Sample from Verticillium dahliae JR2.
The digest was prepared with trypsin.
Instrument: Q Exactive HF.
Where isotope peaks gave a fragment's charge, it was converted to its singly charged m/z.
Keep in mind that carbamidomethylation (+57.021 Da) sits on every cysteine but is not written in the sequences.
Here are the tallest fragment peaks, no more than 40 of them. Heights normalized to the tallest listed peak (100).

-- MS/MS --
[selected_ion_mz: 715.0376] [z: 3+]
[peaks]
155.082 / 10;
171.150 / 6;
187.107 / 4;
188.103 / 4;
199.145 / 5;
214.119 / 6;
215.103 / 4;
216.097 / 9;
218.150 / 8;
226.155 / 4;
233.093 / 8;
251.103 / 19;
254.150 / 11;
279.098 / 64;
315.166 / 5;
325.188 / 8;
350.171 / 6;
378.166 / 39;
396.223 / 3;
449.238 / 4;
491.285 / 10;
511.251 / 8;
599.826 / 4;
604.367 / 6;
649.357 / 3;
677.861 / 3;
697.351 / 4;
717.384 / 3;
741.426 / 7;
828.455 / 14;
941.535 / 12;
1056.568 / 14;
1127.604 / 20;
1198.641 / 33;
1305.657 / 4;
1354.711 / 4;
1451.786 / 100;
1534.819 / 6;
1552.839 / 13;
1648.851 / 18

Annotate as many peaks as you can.
218.15 = y2+ +AK | 491.29 = y5+ +SSV | 604.37 = y6+ +I | 741.43 = y7+ +H | 828.46 = y8+ +S | 941.54 = y9+ +L | 1056.57 = y10+ +D | 1127.60 = y11+ +A | 1198.64 = y12+ +A | 599.83 = y12++ | 649.36 = y13++ +V | 677.86 = y14++ +G | 1451.79 = y15+ +P | 1552.84 = y16+ +T | 279.10 = b2+ +YD | 378.17 = b3+ +V | 717.38 = y15-H2O++ | 1534.82 = y16-H2O+ | 1648.85 = y17-H2O+ | 251.10 = a2+ | 350.17 = a3+ | 155.08 = internal-PG | 171.15 = internal-VV-CO | 187.11 = internal-SV | 188.10 = internal-NT-CO | 199.15 = internal-VV | 214.12 = internal-VN | 215.10 = internal-DV | 216.10 = internal-NT | 254.15 = internal-PGV | 315.17 = internal-VNT | 325.19 = internal-PGVA | 396.22 = internal-PGVAA | 511.25 = internal-PGVAAD

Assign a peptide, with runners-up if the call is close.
{"YDVVNTPGVAADLSHISSVAK": 0.99}

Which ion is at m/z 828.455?
The ion y8+ accounts for m/z 828.455: the last 8 residues (SHISSVAK), charge 1+.